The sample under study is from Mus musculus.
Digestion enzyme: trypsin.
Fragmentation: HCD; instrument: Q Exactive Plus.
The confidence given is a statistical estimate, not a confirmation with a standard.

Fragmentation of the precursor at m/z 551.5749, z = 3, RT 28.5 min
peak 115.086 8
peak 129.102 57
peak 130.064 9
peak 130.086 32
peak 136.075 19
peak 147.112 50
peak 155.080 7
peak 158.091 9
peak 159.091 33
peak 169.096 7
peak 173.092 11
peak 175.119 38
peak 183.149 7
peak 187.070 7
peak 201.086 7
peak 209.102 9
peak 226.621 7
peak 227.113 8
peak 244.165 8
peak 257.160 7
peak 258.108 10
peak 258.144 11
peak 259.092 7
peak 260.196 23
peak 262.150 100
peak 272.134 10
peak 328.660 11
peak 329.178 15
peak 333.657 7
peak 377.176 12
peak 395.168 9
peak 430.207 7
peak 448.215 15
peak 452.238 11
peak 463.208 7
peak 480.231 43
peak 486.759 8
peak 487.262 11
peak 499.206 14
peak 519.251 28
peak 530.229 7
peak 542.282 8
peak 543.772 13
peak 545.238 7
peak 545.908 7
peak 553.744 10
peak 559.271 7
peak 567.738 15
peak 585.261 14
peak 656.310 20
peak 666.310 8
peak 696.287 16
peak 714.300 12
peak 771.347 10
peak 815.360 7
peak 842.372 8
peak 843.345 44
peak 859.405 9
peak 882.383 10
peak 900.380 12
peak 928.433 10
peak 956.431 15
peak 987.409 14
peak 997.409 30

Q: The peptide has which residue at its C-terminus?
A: R, that is, arginine.

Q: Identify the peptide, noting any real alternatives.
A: RDAHWSEDHAADSR, 0.99

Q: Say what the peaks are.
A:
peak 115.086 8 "unassigned"
peak 129.102 57 "unassigned"
peak 130.064 9 "unassigned"
peak 130.086 32 "unassigned"
peak 136.075 19 "unassigned"
peak 147.112 50 "unassigned"
peak 155.080 7 "unassigned"
peak 158.091 9 "y1-NH3"
peak 159.091 33 "Imm-W"
peak 169.096 7 "unassigned"
peak 173.092 11 "unassigned"
peak 175.119 38 "y1"
peak 183.149 7 "unassigned"
peak 187.070 7 "int(DA)"
peak 201.086 7 "unassigned"
peak 209.102 9 "int(AH)"
peak 226.621 7 "unassigned"
peak 227.113 8 "unassigned"
peak 244.165 8 "unassigned"
peak 257.160 7 "unassigned"
peak 258.108 10 "int(AAD)"
peak 258.144 11 "unassigned"
peak 259.092 7 "unassigned"
peak 260.196 23 "unassigned"
peak 262.150 100 "y2"
peak 272.134 10 "b2"
peak 328.660 11 "y6 2+"
peak 329.178 15 "unassigned"
peak 333.657 7 "b5 2+"
peak 377.176 12 "y3"
peak 395.168 9 "int(DHAA)"
peak 430.207 7 "y4-H2O"
peak 448.215 15 "y4"
peak 452.238 11 "a4"
peak 463.208 7 "b4-NH3"
peak 480.231 43 "b4"
peak 486.759 8 "unassigned"
peak 487.262 11 "unassigned"
peak 499.206 14 "b8 2+"
peak 519.251 28 "y5"
peak 530.229 7 "unassigned"
peak 542.282 8 "unassigned"
peak 543.772 13 "unassigned"
peak 545.238 7 "unassigned"
peak 545.908 7 "unassigned"
peak 553.744 10 "unassigned"
peak 559.271 7 "unassigned"
peak 567.738 15 "b9 2+"
peak 585.261 14 "unassigned"
peak 656.310 20 "y6"
peak 666.310 8 "b5"
peak 696.287 16 "b12 2+"
peak 714.300 12 "unassigned"
peak 771.347 10 "unassigned"
peak 815.360 7 "unassigned"
peak 842.372 8 "unassigned"
peak 843.345 44 "unassigned"
peak 859.405 9 "unassigned"
peak 882.383 10 "b7"
peak 900.380 12 "y8"
peak 928.433 10 "unassigned"
peak 956.431 15 "unassigned"
peak 987.409 14 "y9"
peak 997.409 30 "b8"